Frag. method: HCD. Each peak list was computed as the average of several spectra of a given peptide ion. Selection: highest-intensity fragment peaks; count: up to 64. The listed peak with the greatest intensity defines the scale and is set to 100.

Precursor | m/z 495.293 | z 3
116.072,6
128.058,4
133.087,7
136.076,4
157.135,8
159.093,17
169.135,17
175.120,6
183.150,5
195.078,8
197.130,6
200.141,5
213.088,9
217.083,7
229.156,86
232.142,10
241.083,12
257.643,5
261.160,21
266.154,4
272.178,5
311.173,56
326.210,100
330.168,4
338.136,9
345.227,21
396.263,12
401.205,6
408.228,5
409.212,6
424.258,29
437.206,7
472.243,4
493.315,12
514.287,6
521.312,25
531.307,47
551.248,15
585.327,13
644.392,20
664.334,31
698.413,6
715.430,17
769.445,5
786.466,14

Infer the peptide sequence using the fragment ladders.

The precursor, m/z 495.293 with charge state 3+, has neutral mass 1482.857 Da.

Beginning at water plus a proton (19.018), read the y ions from the C-terminus:
y1 175.120: +156.102 = R
y2 232.142: +57.022 = G
y3 345.227: +113.085 = L/I
y4 531.307: +186.080 = W
y5 644.392: +113.085 = L/I
y6 715.430: +71.038 = A
y7 786.466: +71.036 = A
Delta mass, final y ion to intact peptide (MH+): 697.40 = residues not identified by this step

b-ion ladder, read starting at the N-terminus, from a single proton (1.007):
b2 217.083: +216.076 = maybe C + L/I, or D + T, or E + S; order not shown
b3 330.168: +113.085 = L/I
b4 401.205: +71.037 = A
b5 514.287: +113.082 = L/I
b6 585.327: +71.040 = A
b7 698.413: +113.086 = L/I
b8 769.445: +71.032 = A

These singly charged ions give only part of the sequence: [gap 216.076]LALALAALWLGR. Each L may be isoleucine.

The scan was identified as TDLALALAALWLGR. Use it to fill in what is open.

Gap 216.076 -> TD (216.075)
The whole peptide comes to 1482.856 Da, against 1482.857 measured.

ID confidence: very high
Annotation: 159.093 = imm. W | 175.120 = y1 | 217.083 = b2 | 232.142 = y2 | 257.643 = y4-NH3²⁺ | 266.154 = y4²⁺ | 330.168 = b3 | 345.227 = y3 | 401.205 = b4 | 514.287 = b5 | 531.307 = y4 | 585.327 = b6 | 644.392 = y5 | 698.413 = b7 | 715.430 = y6 | 769.445 = b8 | 786.466 = y7